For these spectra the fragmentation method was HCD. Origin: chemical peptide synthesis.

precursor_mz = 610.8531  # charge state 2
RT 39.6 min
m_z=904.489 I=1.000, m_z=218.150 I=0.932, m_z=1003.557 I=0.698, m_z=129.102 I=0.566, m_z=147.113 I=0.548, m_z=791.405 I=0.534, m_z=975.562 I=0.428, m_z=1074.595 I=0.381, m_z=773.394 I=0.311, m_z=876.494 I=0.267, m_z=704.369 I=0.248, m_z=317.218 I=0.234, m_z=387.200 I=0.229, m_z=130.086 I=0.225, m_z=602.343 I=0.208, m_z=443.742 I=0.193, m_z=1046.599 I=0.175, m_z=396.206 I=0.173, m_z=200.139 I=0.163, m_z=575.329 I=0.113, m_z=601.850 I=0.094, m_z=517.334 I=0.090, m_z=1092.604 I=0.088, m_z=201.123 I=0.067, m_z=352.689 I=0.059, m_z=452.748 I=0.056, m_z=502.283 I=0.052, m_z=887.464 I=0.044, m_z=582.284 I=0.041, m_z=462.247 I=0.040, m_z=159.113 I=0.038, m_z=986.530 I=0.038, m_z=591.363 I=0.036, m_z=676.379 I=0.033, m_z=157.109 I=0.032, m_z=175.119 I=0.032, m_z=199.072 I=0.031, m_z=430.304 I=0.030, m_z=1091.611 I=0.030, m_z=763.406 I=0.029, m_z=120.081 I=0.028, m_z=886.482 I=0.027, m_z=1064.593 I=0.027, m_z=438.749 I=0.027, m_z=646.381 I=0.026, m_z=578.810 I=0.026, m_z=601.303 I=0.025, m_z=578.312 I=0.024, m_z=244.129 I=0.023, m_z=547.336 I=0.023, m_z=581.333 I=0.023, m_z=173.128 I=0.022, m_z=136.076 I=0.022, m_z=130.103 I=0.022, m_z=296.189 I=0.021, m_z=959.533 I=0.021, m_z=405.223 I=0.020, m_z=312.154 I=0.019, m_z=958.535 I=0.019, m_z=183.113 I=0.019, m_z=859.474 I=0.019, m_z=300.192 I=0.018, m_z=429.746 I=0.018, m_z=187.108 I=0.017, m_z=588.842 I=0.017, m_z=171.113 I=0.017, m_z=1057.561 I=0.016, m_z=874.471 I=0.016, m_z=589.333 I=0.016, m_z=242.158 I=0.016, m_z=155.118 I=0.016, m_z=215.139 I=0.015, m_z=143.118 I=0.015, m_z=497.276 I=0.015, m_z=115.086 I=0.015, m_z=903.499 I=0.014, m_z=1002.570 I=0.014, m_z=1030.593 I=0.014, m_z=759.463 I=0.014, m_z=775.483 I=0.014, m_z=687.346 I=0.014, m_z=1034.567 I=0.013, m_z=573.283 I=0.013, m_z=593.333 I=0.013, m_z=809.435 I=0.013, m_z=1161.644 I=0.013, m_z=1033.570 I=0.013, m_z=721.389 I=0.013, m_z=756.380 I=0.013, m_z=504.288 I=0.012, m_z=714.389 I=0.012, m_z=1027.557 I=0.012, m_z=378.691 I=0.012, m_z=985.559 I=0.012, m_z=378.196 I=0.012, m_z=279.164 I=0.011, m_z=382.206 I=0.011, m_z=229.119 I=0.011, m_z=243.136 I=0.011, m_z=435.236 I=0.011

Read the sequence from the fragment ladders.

Precursor m/z 610.8531, charge 2+, neutral mass 1219.692 Da.

Series: y; read from: C-terminus; start: water plus a proton (19.018):
y1 147.113: +128.095 = K
y2 218.150: +71.037 = A
y3 317.218: +99.068 = V
y4 430.304: +113.086 = L/I
y5 517.334: +87.030 = S
y6 646.381: +129.047 = E
y7 759.463: +113.082 = L/I
y? 1064.593: +305.130 = unidentified residues
Delta (MH+ - last y): 156.11 = R

We read the b series from the N-terminus, starting from a proton (1.007):
b? 462.247: +461.240 = unidentified residues
b? 575.329: +113.082 = L/I
b? 704.369: +129.040 = E
b? 791.405: +87.036 = S
b? 904.489: +113.084 = L/I
b? 1003.557: +99.068 = V
b? 1074.595: +71.038 = A
Remaining mass between the last b ion and MH+ - H2O: 128.09 = K

The steps fix R[305.130 Da]LESLVAK, where a mass stands for residues that they leave open. L is written for L/I.

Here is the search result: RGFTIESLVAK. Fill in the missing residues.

305.130 = GFT (calculated 305.138)
Calculated mass 1219.692 Da; observed 1219.692 Da.

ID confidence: secure
Assigned peaks:
imm. F: 120.08
y1-18: 129.10
y1-17: 130.09
internal-VA-28: 143.12
y1: 147.11
internal-VA: 171.11
y2-18: 200.14
y2-17: 201.12
internal-TI: 215.14
y2: 218.15
internal-IE: 243.14
b5-18(2+): 279.16
y3-17: 300.19
y3: 317.22
b6(2+): 352.69
b7-18(2+): 387.20
b7(2+): 396.21
y4: 430.30
b8-18(2+): 443.74
b8(2+): 452.75
b4: 462.25
b9(2+): 502.28
y9(2+): 504.29
y5: 517.33
a5: 547.34
b5: 575.33
p-18(2+): 601.85
p-17(2+): 602.34
y6: 646.38
a6: 676.38
b6-17: 687.35
b6: 704.37
y7: 759.46
a7: 763.41
b7-18: 773.39
b7: 791.41
a8: 876.49
b8-18: 886.48
b8-17: 887.46
b8: 904.49
a9: 975.56
b9-17: 986.53
b9: 1003.56
y10-18: 1046.60
b10-17: 1057.56
y10: 1064.59
b10: 1074.60